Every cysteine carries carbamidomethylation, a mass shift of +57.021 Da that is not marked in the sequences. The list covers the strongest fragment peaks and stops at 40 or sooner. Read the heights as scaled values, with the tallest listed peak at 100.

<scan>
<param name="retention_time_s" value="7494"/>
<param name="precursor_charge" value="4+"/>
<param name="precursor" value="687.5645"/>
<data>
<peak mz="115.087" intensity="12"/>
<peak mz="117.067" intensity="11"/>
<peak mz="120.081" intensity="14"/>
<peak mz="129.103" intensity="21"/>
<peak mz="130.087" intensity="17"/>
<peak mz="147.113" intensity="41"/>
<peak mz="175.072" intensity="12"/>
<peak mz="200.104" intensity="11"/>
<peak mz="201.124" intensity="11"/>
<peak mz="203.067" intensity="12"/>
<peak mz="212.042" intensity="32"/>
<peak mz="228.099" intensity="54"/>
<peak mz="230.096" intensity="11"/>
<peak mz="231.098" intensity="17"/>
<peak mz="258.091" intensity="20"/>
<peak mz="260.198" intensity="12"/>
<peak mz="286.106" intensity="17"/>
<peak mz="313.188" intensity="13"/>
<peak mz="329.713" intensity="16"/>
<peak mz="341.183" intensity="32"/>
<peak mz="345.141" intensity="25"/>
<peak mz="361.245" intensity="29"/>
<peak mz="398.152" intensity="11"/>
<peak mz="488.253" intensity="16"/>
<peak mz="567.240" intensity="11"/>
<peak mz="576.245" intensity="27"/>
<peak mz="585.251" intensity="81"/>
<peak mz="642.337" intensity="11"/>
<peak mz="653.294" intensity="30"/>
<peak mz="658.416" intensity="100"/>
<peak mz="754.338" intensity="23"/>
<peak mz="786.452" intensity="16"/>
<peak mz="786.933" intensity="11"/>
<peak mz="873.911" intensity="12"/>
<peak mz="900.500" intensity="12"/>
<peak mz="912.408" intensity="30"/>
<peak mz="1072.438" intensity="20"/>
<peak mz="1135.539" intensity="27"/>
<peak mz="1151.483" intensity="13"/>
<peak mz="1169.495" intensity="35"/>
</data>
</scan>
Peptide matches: {"DSTQDSFRVVTENVPCGTTGTTCSK": "high"}
Modified residues: only the fixed ones
Calculated monoisotopic mass: 2746.2174 Da
Intensity explained: 54%
Backbone bonds with an ion: 8 of 24
Peak assignments: [(120.081, "immonium F"), (129.103, "y1-H2O"), (130.087, "y1-NH3"), (147.113, "y1"), (175.072, "a2"), (201.124, "internal-VT"), (203.067, "b2"), (230.096, "internal-PC-CO"), (231.098, "internal-TE"), (258.091, "internal-PC"), (286.106, "b3-H2O"), (345.141, "internal-TQD"), (576.245, "y11-H2O++"), (585.251, "y11++"), (653.294, "y6"), (754.338, "y7"), (912.408, "y9"), (1072.438, "y10"), (1135.539, "b10"), (1151.483, "y11-H2O"), (1169.495, "y11")]

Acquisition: The sample under study is from Homo sapiens. Sample details: material: colorectal tissue, microdissected cells (FFPE); clinical group: adenoma. The enzyme used for digestion was trypsin. Which fragmentation method? HCD.